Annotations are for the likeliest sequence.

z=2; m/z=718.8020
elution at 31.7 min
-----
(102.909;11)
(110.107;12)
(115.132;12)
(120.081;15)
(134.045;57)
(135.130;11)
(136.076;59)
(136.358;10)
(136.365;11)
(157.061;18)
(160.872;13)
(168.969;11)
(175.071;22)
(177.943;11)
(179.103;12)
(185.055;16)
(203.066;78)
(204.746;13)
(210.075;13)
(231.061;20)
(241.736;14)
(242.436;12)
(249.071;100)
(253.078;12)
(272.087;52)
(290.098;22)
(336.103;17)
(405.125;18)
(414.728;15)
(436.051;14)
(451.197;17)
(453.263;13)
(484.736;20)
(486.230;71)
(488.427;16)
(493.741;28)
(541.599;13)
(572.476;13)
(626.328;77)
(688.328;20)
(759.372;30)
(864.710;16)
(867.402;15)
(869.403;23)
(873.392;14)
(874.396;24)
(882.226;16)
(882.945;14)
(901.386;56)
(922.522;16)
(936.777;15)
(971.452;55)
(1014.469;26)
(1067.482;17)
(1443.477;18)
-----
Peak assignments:
- 134.045: y1
- 231.061: y2-H2O
- 249.071: y2
- 272.087: internal SSD-H2O
- 290.098: internal SSD
- 336.103: y3
- 405.125: y4-H2O
- 626.328: b6
- 873.392: a8
- 901.386: b8
- 1014.469: b9
Proposed peptide: [+57.0215]-LGPMIGC[+57.0215]DLSSDD
Confidence: about even
Next best: none

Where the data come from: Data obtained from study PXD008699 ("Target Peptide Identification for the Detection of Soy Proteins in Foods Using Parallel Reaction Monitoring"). Origin (species): Glycine max. The study sought target peptides for detecting soy protein in foods such as a cookie matrix using parallel reaction monitoring. Soy ingredients were extracted and digested and analysed by data-dependent discovery LC-MS/MS to find candidate peptides. Soy ingredients extracted in 50 mM Tris-HCl pH 8.6 with 6 M urea, 20 mM DTT, 1% PVPP; in-solution trypsin digestion, C18 spin column cleanup; LC-MS/MS top 10 data-dependent acquisition on Q Exactive Plus Orbitrap. Conditions of this sample: material: seed (soy ingredient); extract: Tris-HCl urea DTT PVPP buffer, tryptic digest. Peptides were generated by digestion with trypsin. Peptides were fragmented with HCD.